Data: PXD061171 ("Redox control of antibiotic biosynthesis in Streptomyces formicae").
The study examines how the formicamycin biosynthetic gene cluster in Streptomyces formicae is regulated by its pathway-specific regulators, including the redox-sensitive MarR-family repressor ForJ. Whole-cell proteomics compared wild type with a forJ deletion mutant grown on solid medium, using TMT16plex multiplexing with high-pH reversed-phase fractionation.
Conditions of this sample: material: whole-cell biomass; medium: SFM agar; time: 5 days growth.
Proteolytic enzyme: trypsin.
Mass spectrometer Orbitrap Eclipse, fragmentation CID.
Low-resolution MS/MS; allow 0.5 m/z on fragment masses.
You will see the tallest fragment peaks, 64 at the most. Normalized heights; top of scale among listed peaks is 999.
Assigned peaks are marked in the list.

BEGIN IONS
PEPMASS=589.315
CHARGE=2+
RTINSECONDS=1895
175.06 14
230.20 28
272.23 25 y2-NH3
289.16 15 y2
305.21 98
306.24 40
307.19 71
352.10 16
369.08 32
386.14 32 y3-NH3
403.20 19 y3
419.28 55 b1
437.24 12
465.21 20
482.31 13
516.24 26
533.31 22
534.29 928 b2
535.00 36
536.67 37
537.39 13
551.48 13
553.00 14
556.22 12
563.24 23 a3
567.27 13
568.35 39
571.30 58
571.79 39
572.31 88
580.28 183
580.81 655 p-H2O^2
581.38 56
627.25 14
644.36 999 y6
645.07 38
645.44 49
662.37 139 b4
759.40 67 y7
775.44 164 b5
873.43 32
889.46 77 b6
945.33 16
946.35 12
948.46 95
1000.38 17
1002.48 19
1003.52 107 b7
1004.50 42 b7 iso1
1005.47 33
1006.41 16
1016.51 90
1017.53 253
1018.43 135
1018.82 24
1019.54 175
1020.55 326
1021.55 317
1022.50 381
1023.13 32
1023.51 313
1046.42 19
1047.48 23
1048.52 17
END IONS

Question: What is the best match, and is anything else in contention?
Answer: [TMTpro]-NDGALNNR - 0.99

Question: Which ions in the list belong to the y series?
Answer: y2, y3, y6 and y7.